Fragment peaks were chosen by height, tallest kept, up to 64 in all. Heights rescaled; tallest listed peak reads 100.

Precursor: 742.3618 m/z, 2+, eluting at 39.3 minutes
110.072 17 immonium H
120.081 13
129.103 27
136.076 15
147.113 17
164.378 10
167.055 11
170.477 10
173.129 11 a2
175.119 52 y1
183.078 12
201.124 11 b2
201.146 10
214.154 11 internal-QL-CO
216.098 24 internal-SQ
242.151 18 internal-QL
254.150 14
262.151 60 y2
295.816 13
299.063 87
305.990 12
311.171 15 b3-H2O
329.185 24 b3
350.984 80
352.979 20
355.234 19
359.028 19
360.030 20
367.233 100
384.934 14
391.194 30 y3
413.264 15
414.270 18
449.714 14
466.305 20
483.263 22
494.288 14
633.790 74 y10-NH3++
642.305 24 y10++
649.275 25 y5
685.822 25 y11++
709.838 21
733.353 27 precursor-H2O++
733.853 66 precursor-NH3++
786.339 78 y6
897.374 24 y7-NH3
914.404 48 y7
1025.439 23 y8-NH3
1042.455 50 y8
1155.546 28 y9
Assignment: LSQLQQHEEESR (0.99)
Modified residues: none | Precursor error: +1.9 ppm | Explained intensity: 54% | Cleavages seen: 10 of 11 | Species: Homo sapiens | Precursor neutral mass: 1482.709 Da | Order not shown by the fragments: none

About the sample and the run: Source species: Homo sapiens. Spectra were acquired by HCD fragmentation.